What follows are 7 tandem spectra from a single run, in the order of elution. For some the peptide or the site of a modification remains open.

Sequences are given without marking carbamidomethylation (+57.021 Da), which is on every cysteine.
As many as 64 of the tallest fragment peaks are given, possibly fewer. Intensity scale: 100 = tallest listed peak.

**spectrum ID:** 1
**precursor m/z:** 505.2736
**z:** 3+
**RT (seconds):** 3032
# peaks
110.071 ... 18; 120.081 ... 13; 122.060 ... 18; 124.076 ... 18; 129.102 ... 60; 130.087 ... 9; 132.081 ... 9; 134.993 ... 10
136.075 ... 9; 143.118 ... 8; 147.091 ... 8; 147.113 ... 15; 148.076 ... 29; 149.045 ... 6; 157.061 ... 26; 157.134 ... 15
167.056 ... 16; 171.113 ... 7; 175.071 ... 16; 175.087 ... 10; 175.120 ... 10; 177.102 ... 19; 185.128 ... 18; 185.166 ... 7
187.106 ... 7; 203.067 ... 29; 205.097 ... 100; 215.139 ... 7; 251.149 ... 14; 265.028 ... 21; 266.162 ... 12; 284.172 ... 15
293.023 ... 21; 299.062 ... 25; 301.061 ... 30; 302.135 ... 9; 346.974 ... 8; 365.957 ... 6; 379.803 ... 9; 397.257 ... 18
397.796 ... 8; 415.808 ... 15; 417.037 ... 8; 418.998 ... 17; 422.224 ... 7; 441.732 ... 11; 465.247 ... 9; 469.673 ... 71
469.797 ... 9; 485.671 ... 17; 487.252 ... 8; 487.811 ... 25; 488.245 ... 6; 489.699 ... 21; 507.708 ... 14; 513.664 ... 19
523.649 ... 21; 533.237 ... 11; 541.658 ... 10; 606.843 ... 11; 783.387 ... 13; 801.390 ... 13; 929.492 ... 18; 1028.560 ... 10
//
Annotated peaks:
ion	m/z
y1+ +K	147.11
y2+ +H	284.17
y3+ +L	397.26
y6+ +EGW(diox)	801.39
y7+ +K	929.49
y7++	465.25
y8+ +V	1028.56
y10++ +AI	606.84
b2+ +SD	203.07
b3+ +V	302.14
y1-H2O+	129.10
y1-NH3+	130.09
y2-H2O+	266.16
y6-H2O+	783.39
b9-NH3++	441.73
a2+	175.07
immonium H	110.07
Peptide call: SDVAIVKEGW(diox)LHK
Certainty: fairly high, 85%
Could also be: none
Modifications: dioxidation on W10
Chemical formula: C68H108N18O21
Precursor mass error: +3.5 ppm
Taxon: Homo sapiens
Measured neutral mass: 1512.799 Da
Order not fixed by the main ion series: S1-D2, A4-I5, E8-W10

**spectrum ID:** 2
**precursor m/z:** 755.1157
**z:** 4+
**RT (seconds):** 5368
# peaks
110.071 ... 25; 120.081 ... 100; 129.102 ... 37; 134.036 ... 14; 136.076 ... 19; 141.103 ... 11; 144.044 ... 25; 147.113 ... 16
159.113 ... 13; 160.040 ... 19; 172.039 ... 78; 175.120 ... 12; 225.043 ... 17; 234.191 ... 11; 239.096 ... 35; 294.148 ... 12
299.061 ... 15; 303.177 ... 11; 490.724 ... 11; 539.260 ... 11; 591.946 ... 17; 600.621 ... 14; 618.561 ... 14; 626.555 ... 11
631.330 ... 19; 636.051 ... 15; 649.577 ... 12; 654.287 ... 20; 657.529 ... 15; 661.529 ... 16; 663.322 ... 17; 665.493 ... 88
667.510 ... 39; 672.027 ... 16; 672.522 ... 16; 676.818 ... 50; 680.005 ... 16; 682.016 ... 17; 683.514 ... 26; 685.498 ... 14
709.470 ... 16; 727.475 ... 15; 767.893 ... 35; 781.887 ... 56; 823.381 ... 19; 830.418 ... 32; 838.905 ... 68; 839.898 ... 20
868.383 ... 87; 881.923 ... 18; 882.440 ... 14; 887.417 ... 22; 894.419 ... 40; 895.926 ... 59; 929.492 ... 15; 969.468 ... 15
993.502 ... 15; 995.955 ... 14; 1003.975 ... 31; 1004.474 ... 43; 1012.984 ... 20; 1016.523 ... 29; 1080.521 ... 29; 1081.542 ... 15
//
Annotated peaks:
ion	m/z
y1+ +K	147.11
y2+ +M(ox)	294.15
y6+	823.38
y7+ +A	894.42
y8+ +V	993.50
y9+ +S	1080.52
b4+	539.26
b5+ +D	654.29
b7+ +VD	868.38
b11++	676.82
b13++ +PL	781.89
b14++ +N	838.91
b15++ +N	895.93
b16++ +F	969.47
b17++ +S	1012.98
y1-H2O+	129.10
y5-CH4SO+	631.33
y7-CH4SO+	830.42
y8-CH4SO+	929.49
y9-CH4SO+	1016.52
b15-NH3++	887.42
b17-H2O++	1003.98
b17-NH3++	1004.47
immonium F	120.08
Peptide call: (fo)-ERPQDVDQREAPLNNFSVAQCQLM(ox)K
Certainty: medium, 75%
Could also be: none
Measured neutral mass: 3016.434 Da

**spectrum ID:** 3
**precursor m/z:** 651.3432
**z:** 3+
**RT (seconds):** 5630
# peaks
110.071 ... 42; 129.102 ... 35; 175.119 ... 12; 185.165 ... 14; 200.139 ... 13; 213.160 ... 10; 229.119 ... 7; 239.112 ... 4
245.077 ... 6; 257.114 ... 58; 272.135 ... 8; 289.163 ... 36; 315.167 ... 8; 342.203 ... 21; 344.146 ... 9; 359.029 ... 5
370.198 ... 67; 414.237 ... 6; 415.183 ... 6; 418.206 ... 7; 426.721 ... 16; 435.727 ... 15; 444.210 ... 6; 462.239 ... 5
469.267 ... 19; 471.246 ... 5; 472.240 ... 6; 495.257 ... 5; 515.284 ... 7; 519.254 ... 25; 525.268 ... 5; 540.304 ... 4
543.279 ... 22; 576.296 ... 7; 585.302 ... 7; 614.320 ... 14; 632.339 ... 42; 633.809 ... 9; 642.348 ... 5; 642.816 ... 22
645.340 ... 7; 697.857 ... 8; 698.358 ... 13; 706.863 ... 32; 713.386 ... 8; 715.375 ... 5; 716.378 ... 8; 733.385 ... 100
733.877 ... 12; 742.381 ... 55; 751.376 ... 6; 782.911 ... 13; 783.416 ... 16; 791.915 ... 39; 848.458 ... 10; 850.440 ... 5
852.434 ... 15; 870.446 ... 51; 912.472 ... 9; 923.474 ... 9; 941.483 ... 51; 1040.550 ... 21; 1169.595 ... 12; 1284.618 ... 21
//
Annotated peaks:
ion	m/z
y1+ +R	175.12
y2+ +N	289.16
y3+ +E	418.21
y4+ +T	519.25
y5+ +L	632.34
y6+ +T	733.39
y7+ +H	870.45
y7++	435.73
y8+ +A	941.48
y8++	471.25
y9+ +V	1040.55
y10+ +E	1169.60
y10++	585.30
y11+ +D	1284.62
y11++	642.82
y12++ +K	706.86
y13++ +A	742.38
y14++ +V	791.92
y15++ +I	848.46
b2+ +(fo)-EV	257.11
b3+ +I	370.20
b4+ +V	469.27
b5+ +A	540.30
b8+ +KDE	912.47
y2-NH3+	272.14
y6-H2O+	715.38
y7-H2O+	852.43
y7-H2O++	426.72
y8-H2O+	923.47
y8-H2O++	462.24
y10-H2O++	576.30
y11-H2O++	633.81
y12-H2O++	697.86
y14-H2O++	782.91
a2+	229.12
a3+	342.20
p-H2O+++	645.34
internal VI-CO	185.17
internal AK	200.14
internal VI	213.16
internal DE	245.08
internal AKD	315.17
internal DEV	344.15
internal VAKD	414.24
internal DEVA	415.18
internal AKDE	444.21
internal KDEV	472.24
immonium H	110.07
y12-H2O++ isotope	698.36
y14-H2O++ isotope	783.42
Peptide call: (fo)-EVIVAKDEVAHTLTENR
Certainty: fairly high, 90%
Could also be: none
Modifications: formylation on the N-terminus
Chemical formula: C83H138N24O30
Precursor mass error: +3.4 ppm
Taxon: Homo sapiens
Measured neutral mass: 1951.008 Da
Order not fixed by the main ion series: E1-V2

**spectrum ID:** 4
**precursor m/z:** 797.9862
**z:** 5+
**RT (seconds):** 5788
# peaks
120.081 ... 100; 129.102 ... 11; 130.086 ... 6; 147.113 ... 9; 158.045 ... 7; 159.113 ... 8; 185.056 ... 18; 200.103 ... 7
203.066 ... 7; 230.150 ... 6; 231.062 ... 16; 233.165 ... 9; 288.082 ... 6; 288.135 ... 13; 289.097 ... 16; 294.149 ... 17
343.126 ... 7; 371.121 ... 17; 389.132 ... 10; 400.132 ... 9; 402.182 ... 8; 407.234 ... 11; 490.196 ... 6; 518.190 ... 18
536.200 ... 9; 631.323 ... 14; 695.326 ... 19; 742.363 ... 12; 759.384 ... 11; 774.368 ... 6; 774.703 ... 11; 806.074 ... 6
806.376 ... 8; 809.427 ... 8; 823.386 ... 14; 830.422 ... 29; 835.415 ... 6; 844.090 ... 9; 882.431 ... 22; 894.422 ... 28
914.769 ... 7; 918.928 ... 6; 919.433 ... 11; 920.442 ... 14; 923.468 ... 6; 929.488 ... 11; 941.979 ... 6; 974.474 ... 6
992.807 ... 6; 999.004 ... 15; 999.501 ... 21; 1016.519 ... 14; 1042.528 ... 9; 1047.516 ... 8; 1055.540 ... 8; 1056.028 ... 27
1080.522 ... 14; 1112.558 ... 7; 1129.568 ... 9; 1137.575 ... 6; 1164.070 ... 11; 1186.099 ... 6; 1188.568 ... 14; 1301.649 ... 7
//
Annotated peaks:
ion	m/z
y1+ +K	147.11
y2+ +M(ox)	294.15
y3+ +L	407.23
y5+ +CQ	695.33
y6+ +Q	823.39
y7+ +A	894.42
y9+ +SV	1080.52
b2+ +N(deam)D	231.06
b3+ +G	288.08
b4+ +T	389.13
b5+ +F	536.20
b16++	918.93
b20+++	774.37
b23+++ +PLN	882.43
b24+++ +N	920.44
y1-H2O+	129.10
y1-NH3+	130.09
y2-CH4SO+	230.15
y5-CH4SO+	631.32
y6-CH4SO+	759.38
y7-CH4SO+	830.42
y8-CH4SO+	929.49
y9-CH4SO+	1016.52
b4-H2O+	371.12
b5-H2O+	518.19
a2+	203.07
internal AQ	200.10
internal QC	289.10
internal CQL	402.18
immonium F	120.08
b20+++ isotope	774.70
b16++ isotope	919.43
Peptide call: N(deam)DGTFIGYKERPQDVDQREAPLNNFSVAQCQLM(ox)K
Certainty: fairly high, 90%
Could also be: none
Modifications: deamidation on N1 and oxidation on M33
Chemical formula: C170H265N49O58S2
Precursor mass error: +5.3 ppm
Taxon: Homo sapiens
Measured neutral mass: 3984.895 Da
Order not fixed by the main ion series: N1-D2, I6-D16, Q17-A20, P21-N23, S26-V27, C30-Q31

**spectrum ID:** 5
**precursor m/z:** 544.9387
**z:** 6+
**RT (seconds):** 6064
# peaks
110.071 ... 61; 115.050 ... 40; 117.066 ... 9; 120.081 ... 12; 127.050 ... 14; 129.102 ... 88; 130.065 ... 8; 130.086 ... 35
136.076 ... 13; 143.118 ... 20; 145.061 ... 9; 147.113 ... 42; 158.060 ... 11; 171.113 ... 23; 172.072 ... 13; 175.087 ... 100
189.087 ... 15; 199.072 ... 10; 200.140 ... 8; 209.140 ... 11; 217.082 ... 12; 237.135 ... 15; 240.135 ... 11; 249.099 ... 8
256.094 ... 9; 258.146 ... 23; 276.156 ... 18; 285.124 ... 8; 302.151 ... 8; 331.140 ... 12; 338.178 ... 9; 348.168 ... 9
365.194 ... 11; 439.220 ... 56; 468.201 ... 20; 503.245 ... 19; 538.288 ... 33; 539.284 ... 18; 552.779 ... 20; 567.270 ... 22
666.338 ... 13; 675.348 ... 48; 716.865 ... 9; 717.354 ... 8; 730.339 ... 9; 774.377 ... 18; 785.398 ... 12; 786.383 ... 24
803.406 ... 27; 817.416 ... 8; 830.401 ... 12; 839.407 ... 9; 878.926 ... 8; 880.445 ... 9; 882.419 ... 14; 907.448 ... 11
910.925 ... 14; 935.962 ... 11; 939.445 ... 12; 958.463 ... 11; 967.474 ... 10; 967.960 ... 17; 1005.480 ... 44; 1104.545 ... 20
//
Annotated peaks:
ion	m/z
y1+ +K	147.11
y2+ +E	276.16
y3+ +Y	439.22
y4+ +V	538.29
y5+ +H	675.35
y5++	338.18
y6+ +Q	803.41
y7+ +W(ox)	1005.48
y7++	503.25
y8+ +V	1104.55
y8++	552.78
y19+++	817.42
b2+ +LG	171.11
y1-H2O+	129.10
y1-NH3+	130.09
y2-H2O+	258.15
y6-H2O+	785.40
y6-NH3+	786.38
a2+	143.12
a3+	200.14
internal GG	115.05
internal GS-CO	117.07
internal GS-H2O	127.05
internal GS	145.06
internal GGG	172.07
internal SE-CO	189.09
internal SE-H2O	199.07
internal HV-CO	209.14
internal SE	217.08
internal HV	237.14
internal VW(ox)	302.15
internal W(ox)Q	331.14
internal QHV	365.19
internal W(ox)QH	468.20
internal VW(ox)QH	567.27
immonium H	110.07
immonium F	120.08
immonium Y	136.08
Peptide call: LGGGSEDAKEIM(ox)QHRFFAGIVW(ox)QHVYEK
Certainty: low, 40%
Could also be: none
Measured neutral mass: 3263.589 Da

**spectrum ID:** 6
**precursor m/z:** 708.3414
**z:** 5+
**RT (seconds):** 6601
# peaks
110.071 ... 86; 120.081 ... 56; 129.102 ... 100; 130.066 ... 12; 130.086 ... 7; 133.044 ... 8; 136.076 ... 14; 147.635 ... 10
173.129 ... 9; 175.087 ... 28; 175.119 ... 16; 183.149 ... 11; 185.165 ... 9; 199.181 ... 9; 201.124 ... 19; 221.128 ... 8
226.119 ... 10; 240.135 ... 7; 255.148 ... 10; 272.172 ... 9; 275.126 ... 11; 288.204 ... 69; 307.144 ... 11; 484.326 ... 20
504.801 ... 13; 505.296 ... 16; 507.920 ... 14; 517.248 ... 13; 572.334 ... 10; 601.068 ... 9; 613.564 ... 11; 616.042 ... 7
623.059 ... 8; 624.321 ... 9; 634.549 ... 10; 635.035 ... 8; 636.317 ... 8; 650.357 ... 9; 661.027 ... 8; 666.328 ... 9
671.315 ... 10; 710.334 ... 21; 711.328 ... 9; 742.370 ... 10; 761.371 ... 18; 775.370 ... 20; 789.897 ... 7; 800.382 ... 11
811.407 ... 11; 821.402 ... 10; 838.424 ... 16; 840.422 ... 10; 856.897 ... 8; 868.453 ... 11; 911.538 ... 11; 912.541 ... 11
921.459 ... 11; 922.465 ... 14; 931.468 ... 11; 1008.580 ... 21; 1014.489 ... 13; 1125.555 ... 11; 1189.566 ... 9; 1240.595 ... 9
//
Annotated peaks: -
Peptide call: unknown
Measured neutral mass: 3536.671 Da

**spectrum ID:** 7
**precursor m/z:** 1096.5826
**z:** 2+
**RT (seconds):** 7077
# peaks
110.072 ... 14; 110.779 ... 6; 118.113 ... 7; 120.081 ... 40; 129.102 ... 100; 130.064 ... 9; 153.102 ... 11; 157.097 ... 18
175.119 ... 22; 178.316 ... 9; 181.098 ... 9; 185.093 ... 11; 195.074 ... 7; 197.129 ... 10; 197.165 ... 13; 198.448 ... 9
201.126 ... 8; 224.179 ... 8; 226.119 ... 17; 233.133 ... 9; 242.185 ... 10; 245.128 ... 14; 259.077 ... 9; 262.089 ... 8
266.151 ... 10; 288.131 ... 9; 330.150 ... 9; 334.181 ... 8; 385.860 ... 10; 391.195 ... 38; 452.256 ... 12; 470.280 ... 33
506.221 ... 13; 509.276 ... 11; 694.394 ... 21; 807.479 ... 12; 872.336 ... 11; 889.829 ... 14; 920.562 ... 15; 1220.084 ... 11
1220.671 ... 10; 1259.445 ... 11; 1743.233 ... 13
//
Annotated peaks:
ion	m/z
y4+	452.26
y5+ +G	509.28
y7+ +GK	694.39
y8+ +L	807.48
y9+ +L	920.56
b2+ +VT	201.13
y1-H2O+	129.10
y3-NH3+	334.18
b3-H2O+	330.15
immonium F	120.08
Peptide call: VTM(ox)NEFEYLKLLGKGTFGK isolated at M+1
Certainty: fairly high, 90%
Could also be: none
Modifications: oxidation on M3
Chemical formula: C101H159N23O29S
Taxon: Homo sapiens
Measured neutral mass: 2191.151 Da (M+1 peak)
Order not fixed by the main ion series: V1-T2, M3-K10, G13-K14, T16-K19

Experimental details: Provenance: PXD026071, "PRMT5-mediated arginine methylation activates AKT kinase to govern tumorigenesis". Sample source (organism): Homo sapiens. The study asks whether arginine methylation directly regulates AKT kinase activity and identifies PRMT5-mediated symmetric dimethylation of AKT1 at R391. For mass spectrometry, HA-AKT1 was expressed in HEK293T cells, immunoprecipitated, gel-purified and digested to map the methylation site. Experimental condition: strain: HEK293T; material: cells; genotype: HA-AKT1 overexpression; time: 48 h post transfection; extract: HA immunoprecipitation, AKT1 gel band. Proteins were cut into peptides with trypsin. Acquisition: HCD on Orbitrap Fusion Lumos.